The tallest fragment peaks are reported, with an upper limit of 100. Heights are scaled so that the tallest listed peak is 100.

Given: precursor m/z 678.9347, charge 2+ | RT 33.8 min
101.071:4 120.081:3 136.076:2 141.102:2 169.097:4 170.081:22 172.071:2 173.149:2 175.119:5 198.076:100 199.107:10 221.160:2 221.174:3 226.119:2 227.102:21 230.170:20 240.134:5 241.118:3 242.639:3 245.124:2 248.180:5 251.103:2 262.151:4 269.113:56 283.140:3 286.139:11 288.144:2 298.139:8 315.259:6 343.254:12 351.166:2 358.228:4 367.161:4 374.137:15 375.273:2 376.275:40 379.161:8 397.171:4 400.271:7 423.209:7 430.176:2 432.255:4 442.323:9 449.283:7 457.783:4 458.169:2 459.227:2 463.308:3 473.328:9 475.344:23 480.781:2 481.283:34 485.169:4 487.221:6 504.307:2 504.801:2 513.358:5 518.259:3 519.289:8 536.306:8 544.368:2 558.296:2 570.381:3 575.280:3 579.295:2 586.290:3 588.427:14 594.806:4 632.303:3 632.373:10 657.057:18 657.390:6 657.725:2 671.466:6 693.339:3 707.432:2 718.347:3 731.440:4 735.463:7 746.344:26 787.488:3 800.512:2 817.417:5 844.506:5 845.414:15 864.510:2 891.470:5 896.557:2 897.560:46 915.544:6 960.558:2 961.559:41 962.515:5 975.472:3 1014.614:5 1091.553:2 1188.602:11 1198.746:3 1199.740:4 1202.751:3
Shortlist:
1. (tmt)-IVAGPNLSK(tmt) (very likely, 90%)
Molecular formula: C56[13C]8H111N13[15N]2O16 | Calculated mass: 1355.8542 Da | Error: +0.5 ppm | Precursor neutral mass: 1355.855 Da | Residues the ladder does not order: P5-L7
Fragment ions: 376.275 is y1, 463.308 is y2, 787.488 is y5, 844.506 is y6, 915.544 is y7, 1014.614 is y8, 343.254 is b1, 442.323 is b2, 513.358 is b3, 570.381 is b4, 315.259 is a1, 230.170 is whole tag
Likely interfering peptide: (tmt)-YGENPGQPAALYAPK(tmt) (3+), giving 473.328 is y2, 544.368 is y3, 579.295 is b3, 693.339 is b4, 707.432 is y4, 975.472 is b7

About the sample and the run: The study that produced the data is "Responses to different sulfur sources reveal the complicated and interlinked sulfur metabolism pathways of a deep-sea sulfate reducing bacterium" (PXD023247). Sample species: Oceanidesulfovibrio marinus. Recorded for this sample: run type: fraction series; strain: CS1; material: cells. The digestion used trypsin. Acquisition: HCD on Q Exactive Plus.